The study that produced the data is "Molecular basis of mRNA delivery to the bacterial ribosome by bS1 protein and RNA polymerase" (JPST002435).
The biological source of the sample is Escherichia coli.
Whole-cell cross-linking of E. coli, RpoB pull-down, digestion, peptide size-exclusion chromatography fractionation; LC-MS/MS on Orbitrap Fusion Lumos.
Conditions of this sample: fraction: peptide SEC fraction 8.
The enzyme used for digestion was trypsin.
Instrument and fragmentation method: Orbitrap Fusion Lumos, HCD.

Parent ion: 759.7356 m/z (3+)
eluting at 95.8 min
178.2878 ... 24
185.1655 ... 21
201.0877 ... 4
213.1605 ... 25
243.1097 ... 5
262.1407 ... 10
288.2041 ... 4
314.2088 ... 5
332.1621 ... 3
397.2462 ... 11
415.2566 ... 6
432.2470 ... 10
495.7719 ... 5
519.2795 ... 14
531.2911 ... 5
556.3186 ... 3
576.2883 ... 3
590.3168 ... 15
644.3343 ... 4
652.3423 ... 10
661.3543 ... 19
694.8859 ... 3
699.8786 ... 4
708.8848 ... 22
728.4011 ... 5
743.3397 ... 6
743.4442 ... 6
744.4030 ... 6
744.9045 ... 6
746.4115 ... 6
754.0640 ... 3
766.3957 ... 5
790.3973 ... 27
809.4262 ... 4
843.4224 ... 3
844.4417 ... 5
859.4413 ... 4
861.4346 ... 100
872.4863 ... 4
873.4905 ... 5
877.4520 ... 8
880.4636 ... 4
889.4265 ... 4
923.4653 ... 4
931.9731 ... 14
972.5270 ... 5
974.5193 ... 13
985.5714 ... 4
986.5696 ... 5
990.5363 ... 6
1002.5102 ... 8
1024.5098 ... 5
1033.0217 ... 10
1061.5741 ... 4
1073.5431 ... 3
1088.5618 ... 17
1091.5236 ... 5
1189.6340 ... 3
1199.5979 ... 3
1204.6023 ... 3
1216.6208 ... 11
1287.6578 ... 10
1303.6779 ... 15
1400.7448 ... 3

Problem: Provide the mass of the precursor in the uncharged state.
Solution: 2276.185 Da, where the mass equals 3 times (m/z − 1.00728).

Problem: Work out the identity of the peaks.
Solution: y2 +DK (262.1407) | y4 +GI (432.2470) | y5 +S (519.2795) | y6 +A (590.3168) | y7 +A (661.3543) | y8 +E (790.3973) | y9 +A (861.4346) | y10 +I (974.5193) | y11 +N (1088.5618) | y12 +Q (1216.6208) | y13 +A (1287.6578) | y13++ (644.3343) | y14 +L (1400.7448) | y15++ +M (766.3957) | y18++ +PAY (931.9731) | y20++ +TT (1033.0217) | b2 +IV (213.1605) | b3 +T (314.2088) | b4 +T (415.2566) | b7 +PAY (746.4115) | b8 +M (877.4520) | b9 +L (990.5363) | b10 +A (1061.5741) | b11 +Q (1189.6340) | b12 +N (1303.6779) | y9-H2O (843.4224) | y12-NH3 (1199.5979) | y18-NH3++ (923.4653) | y20-NH3++ (1024.5098) | y21-H2O++ (1073.5431) | b4-H2O (397.2462) | b7-H2O (728.4011) | b8-H2O (859.4413) | b9-H2O (972.5270) | a2 (185.1655) | precursor-NH3+++ (754.0640) | internal AE (201.0877) | internal QN (243.1097) | internal PAY (332.1621) | internal PAYML (576.2883)

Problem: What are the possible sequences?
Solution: IVTTPAYMLAQNIAEAASGIDK, very high